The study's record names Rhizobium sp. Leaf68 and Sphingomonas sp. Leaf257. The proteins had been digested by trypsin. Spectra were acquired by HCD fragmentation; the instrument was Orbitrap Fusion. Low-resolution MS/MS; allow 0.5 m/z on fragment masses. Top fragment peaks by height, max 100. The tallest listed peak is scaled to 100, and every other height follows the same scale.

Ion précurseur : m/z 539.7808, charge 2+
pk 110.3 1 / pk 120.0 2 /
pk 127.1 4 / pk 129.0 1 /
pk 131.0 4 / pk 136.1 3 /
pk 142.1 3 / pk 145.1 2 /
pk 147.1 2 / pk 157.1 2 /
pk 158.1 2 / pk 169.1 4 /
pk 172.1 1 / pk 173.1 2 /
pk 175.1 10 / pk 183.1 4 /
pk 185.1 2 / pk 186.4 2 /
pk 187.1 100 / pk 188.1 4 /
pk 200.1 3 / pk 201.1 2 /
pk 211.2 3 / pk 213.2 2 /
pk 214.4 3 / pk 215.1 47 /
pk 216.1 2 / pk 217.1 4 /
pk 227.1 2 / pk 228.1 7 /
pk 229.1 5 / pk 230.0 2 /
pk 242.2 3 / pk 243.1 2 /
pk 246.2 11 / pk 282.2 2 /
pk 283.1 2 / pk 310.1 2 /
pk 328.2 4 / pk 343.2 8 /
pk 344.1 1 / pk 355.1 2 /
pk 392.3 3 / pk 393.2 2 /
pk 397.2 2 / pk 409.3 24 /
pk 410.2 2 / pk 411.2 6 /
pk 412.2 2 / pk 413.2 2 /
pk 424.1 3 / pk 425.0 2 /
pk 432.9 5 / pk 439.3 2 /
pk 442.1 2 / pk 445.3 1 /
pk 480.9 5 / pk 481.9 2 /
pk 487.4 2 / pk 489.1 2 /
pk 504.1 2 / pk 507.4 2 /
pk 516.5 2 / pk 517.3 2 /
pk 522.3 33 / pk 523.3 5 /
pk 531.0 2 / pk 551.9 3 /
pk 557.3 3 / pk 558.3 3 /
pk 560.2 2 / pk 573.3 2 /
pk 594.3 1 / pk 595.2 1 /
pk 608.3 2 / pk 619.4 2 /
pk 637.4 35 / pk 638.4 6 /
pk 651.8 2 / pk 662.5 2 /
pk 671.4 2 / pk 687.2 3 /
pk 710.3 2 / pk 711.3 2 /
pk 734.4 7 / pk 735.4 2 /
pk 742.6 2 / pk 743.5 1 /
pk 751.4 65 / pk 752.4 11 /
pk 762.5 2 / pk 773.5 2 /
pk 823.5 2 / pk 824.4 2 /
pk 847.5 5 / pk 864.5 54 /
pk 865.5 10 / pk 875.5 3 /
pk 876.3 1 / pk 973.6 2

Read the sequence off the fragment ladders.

The precursor ion at m/z 539.7808 carries charge 2+, so its neutral mass is 1077.547 Da.

y series, C-terminal residue first, counted from water plus a proton (19.018):
y1 175.1: +156.1 = R
y2 246.2: +71.1 = A
y3 409.3: +163.1 = Y
y4 522.3: +113.0 = L/I
y5 637.4: +115.1 = D
y6 751.4: +114.0 = N
y7 864.5: +113.1 = L/I
Gap from the last y ion to MH+: 214.1 = possibly D + V, or L/I + T

Starting from a proton (1.007), the b series reads from the N-terminus:
b2 215.1: +214.1 = possibly D + V, or L/I + T
b3 328.2: +113.1 = L/I
b5 557.3: +229.1 = possibly D + N, or K/Q + T

These singly charged ions give only part of the sequence: <gap 214.1>LNDLYAR. L = Leu or Ile.

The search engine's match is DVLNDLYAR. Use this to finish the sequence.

214.1 Da is DV, whose residues add up to 214.095.
Calculated mass 1077.545 Da; observed 1077.547 Da.

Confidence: 0.99
Assignments: 187.1 = a2 | 751.4 = y6 | 864.5 = y7 | 215.1 = b2 | 637.4 = y5 | 522.3 = y4 | 409.3 = y3 | 246.2 = y2 | 752.4 = y6 isotope | 865.5 = y7 isotope | 175.1 = y1 | 228.1 = y2-H2O | 734.4 = y6-NH3 | 638.4 = y5 isotope | 847.5 = y7-NH3 | 523.3 = y4 isotope | 328.2 = b3 | 557.3 = b5 | 136.1 = Y immonium | 157.1 = y1-H2O | 410.2 = y3 isotope | 735.4 = y6-NH3 isotope